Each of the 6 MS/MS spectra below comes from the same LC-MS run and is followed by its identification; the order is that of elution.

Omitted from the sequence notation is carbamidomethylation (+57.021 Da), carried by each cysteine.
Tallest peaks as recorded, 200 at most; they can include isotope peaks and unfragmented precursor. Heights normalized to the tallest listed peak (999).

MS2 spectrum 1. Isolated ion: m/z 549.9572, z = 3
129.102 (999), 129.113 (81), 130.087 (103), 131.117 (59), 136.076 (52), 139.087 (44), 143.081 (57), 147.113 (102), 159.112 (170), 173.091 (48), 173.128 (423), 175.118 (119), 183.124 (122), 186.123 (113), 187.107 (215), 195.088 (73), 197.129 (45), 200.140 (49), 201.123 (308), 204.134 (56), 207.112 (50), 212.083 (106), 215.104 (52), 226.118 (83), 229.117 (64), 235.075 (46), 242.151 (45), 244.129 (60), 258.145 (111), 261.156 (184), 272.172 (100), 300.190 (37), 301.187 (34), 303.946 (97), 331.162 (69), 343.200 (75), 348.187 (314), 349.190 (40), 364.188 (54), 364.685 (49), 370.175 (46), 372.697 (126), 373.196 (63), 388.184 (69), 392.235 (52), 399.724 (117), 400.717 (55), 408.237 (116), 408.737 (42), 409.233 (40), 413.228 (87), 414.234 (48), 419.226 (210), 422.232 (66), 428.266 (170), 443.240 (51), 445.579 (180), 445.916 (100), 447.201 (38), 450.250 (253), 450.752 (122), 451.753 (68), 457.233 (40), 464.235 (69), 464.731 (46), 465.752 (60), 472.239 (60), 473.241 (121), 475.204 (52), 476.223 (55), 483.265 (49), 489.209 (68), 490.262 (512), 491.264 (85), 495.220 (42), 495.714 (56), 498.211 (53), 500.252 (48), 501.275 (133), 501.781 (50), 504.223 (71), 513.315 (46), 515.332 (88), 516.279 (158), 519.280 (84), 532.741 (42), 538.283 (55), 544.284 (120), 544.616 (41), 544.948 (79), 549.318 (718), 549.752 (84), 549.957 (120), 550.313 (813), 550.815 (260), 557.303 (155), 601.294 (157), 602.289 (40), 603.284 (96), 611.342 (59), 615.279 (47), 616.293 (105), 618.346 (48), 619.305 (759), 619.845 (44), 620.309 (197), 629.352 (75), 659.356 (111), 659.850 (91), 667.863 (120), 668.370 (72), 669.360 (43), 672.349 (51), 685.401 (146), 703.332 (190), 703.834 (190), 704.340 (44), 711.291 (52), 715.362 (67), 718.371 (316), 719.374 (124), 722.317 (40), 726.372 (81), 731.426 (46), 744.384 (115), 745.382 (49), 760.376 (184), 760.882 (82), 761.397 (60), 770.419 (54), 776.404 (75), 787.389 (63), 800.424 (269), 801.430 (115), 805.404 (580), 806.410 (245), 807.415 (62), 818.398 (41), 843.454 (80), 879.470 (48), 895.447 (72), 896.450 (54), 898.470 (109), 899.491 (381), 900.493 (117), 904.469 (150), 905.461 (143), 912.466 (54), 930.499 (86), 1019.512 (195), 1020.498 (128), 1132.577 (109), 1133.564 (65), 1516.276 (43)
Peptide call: KSDGKIDVSVEAASGGK - almost certain
Mods: none | Protein match: Dihydrolipoyl dehydrogenase, mitochondrial (Dld, O08749) | Protein's organism: Mus musculus | Neutral mass: 1646.850 Da
Ion assignments:
  147.113 y1
  204.134 y2
  261.156 y3
  348.187 y4
  419.226 y5
  490.262 y6
  619.305 y7
  718.371 y8
  805.404 y9
  904.469 y10
  1019.512 y11
  1132.577 y12
  659.356 y14++
  760.376 y16++
  331.162 b3
  388.184 b4
  516.279 b5
  629.352 b6
  744.384 b7
  372.697 b7++
  843.454 b8
  422.232 b8++
  930.499 b9
  465.752 b9++
  129.102 y1-H2O
  130.087 y1-NH3
  186.123 y2-H2O
  187.107 y2-NH3
  244.129 y3-NH3
  473.241 y6-NH3
  601.294 y7-H2O
  602.289 y7-NH3
  787.389 y9-H2O
  370.175 b4-H2O
  611.342 b6-H2O
  726.372 b7-H2O
  364.188 b7-NH3++
  413.228 b8-H2O++
  912.466 b9-H2O
  457.233 b9-NH3++
  544.284 prec-NH3+++
  549.957 prec+++
  143.081 internal AA
  201.123 internal ID-CO
  215.104 internal DV
  229.117 internal ID
  414.234 internal DGKI
  349.190 y4 iso1
  373.196 b7++ iso1
  491.264 y6 iso1
  544.616 prec-NH3+++ iso1
  544.948 prec-NH3+++ iso2
  620.309 y7 iso1
  719.374 y8 iso1
  745.382 b7 iso1
  760.882 y16++ iso1
  806.410 y9 iso1
  807.415 y9 iso2

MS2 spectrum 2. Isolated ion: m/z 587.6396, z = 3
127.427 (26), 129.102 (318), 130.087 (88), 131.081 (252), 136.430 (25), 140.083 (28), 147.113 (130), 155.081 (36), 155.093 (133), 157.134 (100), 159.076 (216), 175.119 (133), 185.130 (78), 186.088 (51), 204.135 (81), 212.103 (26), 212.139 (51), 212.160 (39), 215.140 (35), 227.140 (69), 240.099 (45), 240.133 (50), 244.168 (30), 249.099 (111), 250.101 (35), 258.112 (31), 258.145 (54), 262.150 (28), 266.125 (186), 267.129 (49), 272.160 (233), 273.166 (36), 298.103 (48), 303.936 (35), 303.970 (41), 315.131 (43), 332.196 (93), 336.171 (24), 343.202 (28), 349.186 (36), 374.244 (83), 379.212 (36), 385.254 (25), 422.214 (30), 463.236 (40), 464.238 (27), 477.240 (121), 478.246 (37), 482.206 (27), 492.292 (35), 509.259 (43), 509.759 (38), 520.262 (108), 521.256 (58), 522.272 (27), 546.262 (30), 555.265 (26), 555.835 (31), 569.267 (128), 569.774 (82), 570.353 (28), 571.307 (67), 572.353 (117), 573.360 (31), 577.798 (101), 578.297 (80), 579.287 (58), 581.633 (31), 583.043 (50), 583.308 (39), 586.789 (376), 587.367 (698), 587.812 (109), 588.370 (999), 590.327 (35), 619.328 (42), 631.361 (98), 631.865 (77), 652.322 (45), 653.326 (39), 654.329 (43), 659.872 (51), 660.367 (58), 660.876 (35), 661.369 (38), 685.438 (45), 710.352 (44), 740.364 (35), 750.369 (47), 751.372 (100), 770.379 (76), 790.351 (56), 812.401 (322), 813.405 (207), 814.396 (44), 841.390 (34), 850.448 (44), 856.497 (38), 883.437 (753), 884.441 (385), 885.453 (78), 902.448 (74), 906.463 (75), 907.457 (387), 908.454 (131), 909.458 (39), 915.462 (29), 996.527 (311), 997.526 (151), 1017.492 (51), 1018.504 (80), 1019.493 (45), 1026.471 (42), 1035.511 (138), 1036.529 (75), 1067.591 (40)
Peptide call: QGEQGPPGGPGNIATRPK - highly likely
Mods: none | Protein match: Muscular LMNA-interacting protein (Mlip, Q5FW52) | Protein's organism: Mus musculus | Neutral mass: 1759.897 Da
Ion assignments:
  147.113 y1
  244.168 y2
  572.353 y5
  685.438 y6
  856.497 y8
  1067.591 y11
  631.361 y13++
  659.872 y14++
  186.088 b2
  315.131 b3
  129.102 y1-H2O
  130.087 y1-NH3
  227.140 y2-NH3
  298.103 b3-NH3
  482.206 b5-H2O
  790.351 b9-H2O
  750.369 b16-H2O++
  581.633 prec-H2O+++
  573.360 y5 iso1
  631.865 y13++ iso1

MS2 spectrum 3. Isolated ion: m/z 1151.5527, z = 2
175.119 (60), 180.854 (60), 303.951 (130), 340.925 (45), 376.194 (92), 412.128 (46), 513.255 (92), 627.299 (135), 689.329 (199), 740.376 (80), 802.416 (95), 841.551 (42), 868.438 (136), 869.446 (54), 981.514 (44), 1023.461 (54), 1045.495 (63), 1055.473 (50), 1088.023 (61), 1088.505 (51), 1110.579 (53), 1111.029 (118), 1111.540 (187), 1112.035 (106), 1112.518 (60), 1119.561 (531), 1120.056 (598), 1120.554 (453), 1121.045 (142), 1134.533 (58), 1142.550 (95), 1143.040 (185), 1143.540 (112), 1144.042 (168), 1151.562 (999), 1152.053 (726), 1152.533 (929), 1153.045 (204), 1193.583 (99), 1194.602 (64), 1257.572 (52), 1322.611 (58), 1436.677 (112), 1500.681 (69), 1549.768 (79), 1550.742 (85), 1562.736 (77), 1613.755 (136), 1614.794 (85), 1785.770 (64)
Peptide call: KKMEGDLNEM[+15.9949]EIQLNHSNR - almost certain
Mods: oxidation on M10 | Neutral mass: 2301.091 Da
Ion assignments:
  175.119 y1
  376.194 y3
  513.255 y4
  627.299 y5
  740.376 y6
  868.438 y7
  981.514 y8
  1110.579 y9
  1500.681 y12
  1613.755 y13
  1023.461 y17++
  689.329 b6
  802.416 b7
  1045.495 b9
  1562.736 b13
  1549.768 y13-CH4SO
  1257.572 b11-CH4SO
  1055.473 b18-H2O++
  1142.550 prec-H2O++
  1143.040 prec-NH3++
  869.446 y7 iso1
  1143.540 prec-NH3++ iso1
  1144.042 prec-NH3++ iso2

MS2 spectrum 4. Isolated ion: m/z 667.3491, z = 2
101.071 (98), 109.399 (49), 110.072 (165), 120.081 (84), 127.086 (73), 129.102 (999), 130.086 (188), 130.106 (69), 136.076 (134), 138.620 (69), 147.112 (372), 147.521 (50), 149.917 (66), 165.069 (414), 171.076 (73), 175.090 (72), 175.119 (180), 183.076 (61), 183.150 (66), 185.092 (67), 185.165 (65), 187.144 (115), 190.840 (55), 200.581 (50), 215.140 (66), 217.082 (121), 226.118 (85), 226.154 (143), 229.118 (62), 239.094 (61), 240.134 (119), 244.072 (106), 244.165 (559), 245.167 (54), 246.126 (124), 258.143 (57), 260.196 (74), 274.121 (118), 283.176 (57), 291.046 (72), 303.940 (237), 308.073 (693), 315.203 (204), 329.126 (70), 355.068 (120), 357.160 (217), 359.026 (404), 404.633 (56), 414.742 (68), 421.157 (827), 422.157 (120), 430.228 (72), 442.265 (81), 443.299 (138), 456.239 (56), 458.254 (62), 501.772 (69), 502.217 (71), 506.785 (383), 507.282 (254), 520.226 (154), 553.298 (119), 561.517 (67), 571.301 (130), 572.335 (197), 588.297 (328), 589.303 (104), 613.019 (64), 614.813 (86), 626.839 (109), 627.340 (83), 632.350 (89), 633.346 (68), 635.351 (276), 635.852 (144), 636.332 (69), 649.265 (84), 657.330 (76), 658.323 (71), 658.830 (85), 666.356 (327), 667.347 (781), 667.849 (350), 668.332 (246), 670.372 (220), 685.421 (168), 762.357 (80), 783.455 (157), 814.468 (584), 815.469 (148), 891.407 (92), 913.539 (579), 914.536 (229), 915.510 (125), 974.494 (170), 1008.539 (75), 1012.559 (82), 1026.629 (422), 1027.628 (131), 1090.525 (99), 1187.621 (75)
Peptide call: M[+15.9949]CLVEIEKAPK - almost certain
Mods: oxidation on M1 | Protein match: NADH-ubiquinone oxidoreductase 75 kDa subunit, mitochondrial (Ndufs1, Q91VD9) | Protein's organism: Mus musculus | Neutral mass: 1332.684 Da
Ion assignments:
  147.112 y1
  244.165 y2
  315.203 y3
  443.299 y4
  572.335 y5
  685.421 y6
  814.468 y7
  913.539 y8
  1026.629 y9
  308.073 b2
  421.157 b3
  520.226 b4
  649.265 b5
  762.357 b6
  891.407 b7
  1090.525 b9
  129.102 y1-H2O
  130.086 y1-NH3
  226.154 y2-H2O
  357.160 b3-CH4SO
  502.217 b4-H2O
  635.351 prec-CH4SO++
  658.830 prec-NH3++
  667.347 prec++
  442.265 internal IEKA
  130.106 y1-H2O iso1
  245.167 y2 iso1
  422.157 b3 iso1
  635.852 prec-CH4SO++ iso1
  667.849 prec++ iso1
  815.469 y7 iso1
  914.536 y8 iso1
  1027.628 y9 iso1

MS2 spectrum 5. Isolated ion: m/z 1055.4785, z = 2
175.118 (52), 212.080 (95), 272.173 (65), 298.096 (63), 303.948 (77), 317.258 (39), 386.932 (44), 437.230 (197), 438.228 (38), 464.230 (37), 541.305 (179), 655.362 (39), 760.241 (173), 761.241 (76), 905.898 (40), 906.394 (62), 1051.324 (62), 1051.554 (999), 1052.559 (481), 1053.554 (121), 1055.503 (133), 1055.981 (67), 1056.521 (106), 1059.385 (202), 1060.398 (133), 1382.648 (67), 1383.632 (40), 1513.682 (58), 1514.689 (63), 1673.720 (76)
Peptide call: WLHCMTDDPPTTNPPTAR - highly likely
Mods: only the fixed ones | Protein match: NADH dehydrogenase [ubiquinone] 1 alpha subcomplex subunit 12 (Ndufa12, Q7TMF3) | Protein's organism: Mus musculus | Neutral mass: 2108.942 Da
Ion assignments:
  175.118 y1
  541.305 y5
  655.362 y6
  1051.554 y10
  1382.648 y13
  1513.682 y14
  1673.720 y15
  905.898 y16++
  437.230 b3
  1059.385 b8
  272.173 a2
  298.096 internal HC
  906.394 y16++ iso1
  1052.559 y10 iso1
  1053.554 y10 iso2
  1060.398 b8 iso1
  1514.689 y14 iso1

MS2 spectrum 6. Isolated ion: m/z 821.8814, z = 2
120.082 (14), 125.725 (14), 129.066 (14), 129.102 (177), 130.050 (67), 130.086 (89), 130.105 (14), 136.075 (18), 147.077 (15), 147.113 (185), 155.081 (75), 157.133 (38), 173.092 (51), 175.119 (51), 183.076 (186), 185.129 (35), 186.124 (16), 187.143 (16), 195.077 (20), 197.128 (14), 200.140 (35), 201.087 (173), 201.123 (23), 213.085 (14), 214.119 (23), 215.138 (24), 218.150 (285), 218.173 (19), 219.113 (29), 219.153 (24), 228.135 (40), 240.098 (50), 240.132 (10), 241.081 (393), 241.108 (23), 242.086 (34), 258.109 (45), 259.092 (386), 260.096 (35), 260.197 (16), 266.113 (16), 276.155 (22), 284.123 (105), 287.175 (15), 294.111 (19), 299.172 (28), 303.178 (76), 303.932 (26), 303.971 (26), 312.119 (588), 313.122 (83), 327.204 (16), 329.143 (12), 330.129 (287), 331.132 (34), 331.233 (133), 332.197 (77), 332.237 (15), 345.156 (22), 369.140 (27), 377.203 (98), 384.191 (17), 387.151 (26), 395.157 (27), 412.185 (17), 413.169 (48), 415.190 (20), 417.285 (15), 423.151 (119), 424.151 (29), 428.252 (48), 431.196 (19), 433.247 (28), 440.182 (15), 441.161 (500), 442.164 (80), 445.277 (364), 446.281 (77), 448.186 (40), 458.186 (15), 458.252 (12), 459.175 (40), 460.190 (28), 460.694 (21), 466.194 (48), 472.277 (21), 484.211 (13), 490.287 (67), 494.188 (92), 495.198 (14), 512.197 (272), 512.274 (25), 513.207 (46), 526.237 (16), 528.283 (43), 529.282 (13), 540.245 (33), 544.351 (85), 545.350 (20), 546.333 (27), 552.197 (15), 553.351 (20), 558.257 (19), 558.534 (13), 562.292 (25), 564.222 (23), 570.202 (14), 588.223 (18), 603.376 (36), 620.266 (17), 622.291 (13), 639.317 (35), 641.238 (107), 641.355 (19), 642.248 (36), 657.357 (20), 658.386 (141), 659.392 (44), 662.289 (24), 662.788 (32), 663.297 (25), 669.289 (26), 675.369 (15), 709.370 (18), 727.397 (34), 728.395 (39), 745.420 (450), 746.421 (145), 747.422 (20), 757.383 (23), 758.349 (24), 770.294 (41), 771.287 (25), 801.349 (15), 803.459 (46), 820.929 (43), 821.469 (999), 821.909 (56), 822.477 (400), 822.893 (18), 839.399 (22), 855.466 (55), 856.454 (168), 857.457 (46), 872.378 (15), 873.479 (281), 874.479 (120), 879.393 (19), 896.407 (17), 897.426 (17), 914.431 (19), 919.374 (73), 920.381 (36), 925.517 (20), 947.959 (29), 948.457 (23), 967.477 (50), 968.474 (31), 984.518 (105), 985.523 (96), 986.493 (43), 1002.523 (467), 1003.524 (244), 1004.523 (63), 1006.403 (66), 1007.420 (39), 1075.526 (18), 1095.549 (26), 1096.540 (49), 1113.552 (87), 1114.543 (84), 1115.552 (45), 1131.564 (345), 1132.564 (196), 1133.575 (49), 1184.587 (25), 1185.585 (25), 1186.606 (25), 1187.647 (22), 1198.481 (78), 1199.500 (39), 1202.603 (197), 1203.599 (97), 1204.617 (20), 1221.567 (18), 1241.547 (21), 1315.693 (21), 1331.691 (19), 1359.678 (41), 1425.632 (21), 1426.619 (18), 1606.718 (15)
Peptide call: [-17.0265]-QAEEAEEQSNVNLAK - almost certain
Mods: cyclisation to pyroglutamate on the N-terminus | Neutral mass: 1641.748 Da
Ion assignments:
  147.113 y1
  218.150 y2
  331.233 y3
  445.277 y4
  544.351 y5
  658.386 y6
  745.420 y7
  873.479 y8
  1002.523 y9
  1131.564 y10
  1202.603 y11
  183.076 b2
  312.119 b3
  441.161 b4
  512.197 b5
  641.238 b6
  1198.481 b11
  129.102 y1-H2O
  130.086 y1-NH3
  200.140 y2-H2O
  201.123 y2-NH3
  428.252 y4-NH3
  641.355 y6-NH3
  728.395 y7-NH3
  855.466 y8-H2O
  856.454 y8-NH3
  984.518 y9-H2O
  1113.552 y10-H2O
  1184.587 y11-H2O
  1185.585 y11-NH3
  294.111 b3-H2O
  423.151 b4-H2O
  494.188 b5-H2O
  155.081 a2
  284.123 a3
  413.169 a4
  157.133 internal LA-CO
  173.092 internal AE-CO
  185.129 internal LA
  186.124 internal NV-CO
  201.087 internal AE
  214.119 internal NV
  228.135 internal NL
  240.098 internal EQ-H2O
  241.081 internal EE-H2O
  258.109 internal EQ
  259.092 internal EE
  299.172 internal NLA
  327.204 internal VNL
  330.129 internal AEE
  369.140 internal EEQ-H2O
  387.151 internal EEQ
  415.190 internal SNVN
  458.186 internal AEEQ
  459.175 internal EEAE
  130.105 y1-H2O iso1
  219.153 y2 iso1
  242.086 internal EE-H2O iso1
  260.096 internal EE iso1
  313.122 b3 iso1
  331.132 internal AEE iso1
  332.237 y3 iso1
  424.151 b4-H2O iso1
  442.164 b4 iso1
  446.281 y4 iso1
  545.350 y5 iso1
  642.248 b6 iso1
  659.392 y6 iso1
  746.421 y7 iso1
  747.422 y7 iso2
  857.457 y8-NH3 iso1
  874.479 y8 iso1
  985.523 y9-H2O iso1
  1003.524 y9 iso1
  1004.523 y9 iso2
  1132.564 y10 iso1
  1133.575 y10 iso2
  1203.599 y11 iso1

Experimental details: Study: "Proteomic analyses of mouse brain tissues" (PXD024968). Material from Mus musculus was analysed. The study examines brain proteome changes in a creatine transporter (Slc6a8) knockout mouse model of creatine transporter deficiency and the effect of intranasal dodecyl creatine ester treatment. Label-free proteomics was done on cortex, hippocampus, cerebellum, brain stem and muscle from wild-type, vehicle-treated knockout and treated knockout mice (8 per group). This run set holds vehicle-treated knockout and wild-type mice. Proteolysis: trypsin. Run on Q Exactive HF, fragmented with HCD.